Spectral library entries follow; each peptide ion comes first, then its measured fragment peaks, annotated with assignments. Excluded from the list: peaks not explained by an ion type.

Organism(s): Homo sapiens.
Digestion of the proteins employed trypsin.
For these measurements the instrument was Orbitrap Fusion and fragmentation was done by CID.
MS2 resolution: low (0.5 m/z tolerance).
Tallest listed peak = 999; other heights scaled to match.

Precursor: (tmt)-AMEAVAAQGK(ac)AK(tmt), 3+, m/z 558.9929
```
337.89 / 182 = y(4) 2+
376.26 / 619 = y(1)
377.24 / 100 = y(1) isotope
401.91 / 494 = b(6) 2+
437.40 / 511 = y(6) 2+ or b(7) 2+
447.40 / 999 = y(2)
472.69 / 90 = y(7) 2+
529.96 / 340 = b(9) 2+
606.27 / 85 = b(10)-NH3 2+ or b(10)-H2O 2+
615.08 / 939 = b(10) 2+
617.30 / 146 = y(3)
650.48 / 915 = b(11) 2+
674.42 / 300 = y(4)
675.36 / 96 = y(4) isotope
731.32 / 136 = b(5)
732.42 / 68 = b(5) isotope
802.34 / 165 = b(6)
803.47 / 77 = b(6) isotope
873.45 / 150 = y(6) or b(7)
1001.49 / 84 = b(8)
```
Conf.: confident

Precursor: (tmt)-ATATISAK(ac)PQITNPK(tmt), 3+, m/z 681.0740
```
473.32 / 752 = y(2) or b(3)
508.58 / 344 = b(8) 2+
514.00 / 999 = y(7) 2+
574.23 / 26 = b(4)
587.33 / 149 = y(3)
598.82 / 48 = y(8) 2+
620.82 / 55 = b(10) 2+
687.40 / 81 = b(5)
688.44 / 148 = y(4)
689.43 / 51 = y(4) isotope
728.25 / 212 = b(12) 2+
774.44 / 44 = b(6)
785.21 / 137 = y(12) 2+ or b(13) 2+
801.52 / 52 = y(5)
845.50 / 100 = b(7)
846.62 / 33 = b(7) isotope
862.49 / 263 = y(14)-NH3 2+ or y(14)-H2O 2+
929.54 / 18 = y(6)
1009.58 / 55 = y(7)-NH3
1010.75 / 34 = y(7)-NH3 isotope
1015.68 / 779 = b(8)
1016.84 / 359 = b(8) isotope
1026.68 / 260 = y(7)
1027.82 / 143 = y(7) isotope
```
Conf.: confident